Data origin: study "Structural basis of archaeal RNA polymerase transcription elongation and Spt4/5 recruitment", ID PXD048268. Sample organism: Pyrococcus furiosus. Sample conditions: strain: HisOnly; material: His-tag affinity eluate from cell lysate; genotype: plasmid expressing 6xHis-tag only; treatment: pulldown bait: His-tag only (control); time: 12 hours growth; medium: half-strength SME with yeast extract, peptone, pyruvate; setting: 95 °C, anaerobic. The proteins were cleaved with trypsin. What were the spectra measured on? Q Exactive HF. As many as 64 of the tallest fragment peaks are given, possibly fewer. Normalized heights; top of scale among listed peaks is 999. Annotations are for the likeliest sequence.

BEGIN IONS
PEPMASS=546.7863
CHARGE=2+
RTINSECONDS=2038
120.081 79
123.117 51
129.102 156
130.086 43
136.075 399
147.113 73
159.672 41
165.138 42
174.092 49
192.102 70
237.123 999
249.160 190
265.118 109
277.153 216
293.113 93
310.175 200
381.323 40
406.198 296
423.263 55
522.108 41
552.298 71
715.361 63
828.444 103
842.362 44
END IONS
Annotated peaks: 129.10 y1-H2O | 130.09 y1-NH3 | 136.08 imm. Y | 147.11 y1 | 237.12 a2 | 249.16 internal YL-CO | 265.12 b2 | 277.15 internal YL | 293.11 internal YE | 310.18 y2 | 406.20 internal LYE | 423.26 y3 | 552.30 y4 | 715.36 y5 | 828.44 y6
Call: TYLYEIYK (almost certain)
PTMs: none; Precursor mass error: +3.8 ppm; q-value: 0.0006; Observed mass: 1091.558 Da; Order not fixed by the main ion series: T1-Y2